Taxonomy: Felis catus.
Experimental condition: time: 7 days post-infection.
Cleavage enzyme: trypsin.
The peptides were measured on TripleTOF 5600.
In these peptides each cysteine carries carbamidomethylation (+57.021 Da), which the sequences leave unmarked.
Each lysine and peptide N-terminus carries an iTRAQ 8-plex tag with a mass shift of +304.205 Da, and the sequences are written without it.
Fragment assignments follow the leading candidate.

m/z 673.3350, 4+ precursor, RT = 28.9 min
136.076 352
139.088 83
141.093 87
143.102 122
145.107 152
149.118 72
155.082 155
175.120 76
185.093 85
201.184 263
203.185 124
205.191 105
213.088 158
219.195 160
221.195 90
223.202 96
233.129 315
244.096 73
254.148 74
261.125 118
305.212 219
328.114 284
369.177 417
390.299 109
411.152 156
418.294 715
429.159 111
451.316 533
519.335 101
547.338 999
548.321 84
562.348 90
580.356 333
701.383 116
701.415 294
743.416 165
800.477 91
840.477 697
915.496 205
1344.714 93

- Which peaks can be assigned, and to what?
  451.316 (y(1) +K), 580.356 (y(2) +E), 743.416 (y(3) +Y), 840.477 (y(4) +P), 418.294 (b(1) +I), 547.338 (b(2) +E), 701.415 (b(4) +PG), 800.477 (b(5) +V), 915.496 (b(6) +D), 562.348 (y(2)-H2O), 390.299 (a(1)), 519.335 (a(2)), 155.082 (int. PG), 185.093 (int. DP-CO), 213.088 (int. DP), 254.148 (int. PGV), 328.114 (int. DPD), 369.177 (int. PGVD), 429.159 (int. PDDT), 136.076 (imm(Y)), 305.212 (cleaved tag)

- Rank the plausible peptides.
  IEPGVDPDDTYNETPYEK - 0.99

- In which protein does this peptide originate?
  Peptidase M1 leukotriene A4 hydrolase/aminopeptidase C-terminal domain-containing protein (RNPEP, A0ABI7YND1), residues 399 to 416.